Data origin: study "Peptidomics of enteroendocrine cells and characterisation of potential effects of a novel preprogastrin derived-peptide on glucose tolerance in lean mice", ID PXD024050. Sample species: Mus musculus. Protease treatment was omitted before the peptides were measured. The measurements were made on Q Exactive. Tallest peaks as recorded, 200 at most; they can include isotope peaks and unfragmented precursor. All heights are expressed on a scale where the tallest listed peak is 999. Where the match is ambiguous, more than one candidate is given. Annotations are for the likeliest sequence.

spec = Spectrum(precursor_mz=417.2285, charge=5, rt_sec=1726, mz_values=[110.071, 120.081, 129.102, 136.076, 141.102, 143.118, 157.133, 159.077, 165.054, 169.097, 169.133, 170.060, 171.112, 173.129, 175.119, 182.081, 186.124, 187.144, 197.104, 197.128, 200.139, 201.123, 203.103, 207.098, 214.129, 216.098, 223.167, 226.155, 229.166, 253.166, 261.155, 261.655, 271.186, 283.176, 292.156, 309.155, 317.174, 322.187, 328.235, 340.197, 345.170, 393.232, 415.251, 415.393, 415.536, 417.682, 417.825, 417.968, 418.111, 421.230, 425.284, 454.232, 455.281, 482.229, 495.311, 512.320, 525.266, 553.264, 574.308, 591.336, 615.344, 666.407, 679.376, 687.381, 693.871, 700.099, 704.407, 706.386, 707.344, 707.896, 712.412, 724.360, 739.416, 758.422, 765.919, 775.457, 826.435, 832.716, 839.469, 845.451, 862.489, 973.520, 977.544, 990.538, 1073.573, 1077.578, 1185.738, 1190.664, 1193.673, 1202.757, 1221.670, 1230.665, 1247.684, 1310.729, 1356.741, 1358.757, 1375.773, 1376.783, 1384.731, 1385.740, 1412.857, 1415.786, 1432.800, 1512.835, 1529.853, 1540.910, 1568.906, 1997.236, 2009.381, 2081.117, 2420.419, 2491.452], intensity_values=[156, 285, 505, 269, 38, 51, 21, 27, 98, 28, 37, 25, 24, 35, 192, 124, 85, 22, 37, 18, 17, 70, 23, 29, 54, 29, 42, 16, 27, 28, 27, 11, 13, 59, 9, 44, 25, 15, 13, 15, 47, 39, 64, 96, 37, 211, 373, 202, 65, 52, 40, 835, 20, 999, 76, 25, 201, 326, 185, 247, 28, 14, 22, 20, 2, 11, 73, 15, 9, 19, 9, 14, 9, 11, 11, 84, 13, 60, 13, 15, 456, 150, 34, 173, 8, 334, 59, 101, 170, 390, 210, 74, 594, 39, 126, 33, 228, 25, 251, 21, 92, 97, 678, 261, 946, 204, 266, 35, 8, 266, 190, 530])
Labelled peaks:
ion	m/z
b4+	482.229
y14+	1529.853
a4+	454.232
y13+	1432.800
y11+	1247.684
y7+	862.489
y9+	1077.578
b5+	553.264
imm Y	136.076
y14-NH3+	1512.835
y4+	591.336
y12+	1375.773
y1+	175.119
y4-NH3+	574.308
y8+	990.538
imm H	110.071
y8-NH3+	973.520
y10+	1190.664
y13-NH3+	1415.786
internal GK	186.124
y6+	775.457
y11-NH3+	1230.665
internal LS	201.123
internal PGK	283.176
b2+	214.129
internal GL-CO	143.118
b3+	345.170
internal AP-CO	141.102
b2-NH3+	197.104
internal LS-CO	173.129
y12-NH3+	1358.757
internal SQ	216.098
internal AP	169.097
y11-H2O++	615.344
internal SA	159.077
a3+	317.174
y12+ M+1	1376.783
internal GL	171.112
y13-H2O++	707.896
internal PGKG	340.197
b7+	707.344
Top hit: GRMHAPGKGLSQSALPYRR 99%
Calculated monoisotopic mass: 2081.1065 Da
Error: -0.2 ppm
Cleavages seen: 14 of 18
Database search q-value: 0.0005
Protein: Small ribosomal subunit protein uS15 (Rps13, P62301)
Neutral mass: 2081.106 Da
Order not fixed by the main ion series: G1-R2, A14-L15, P16-R18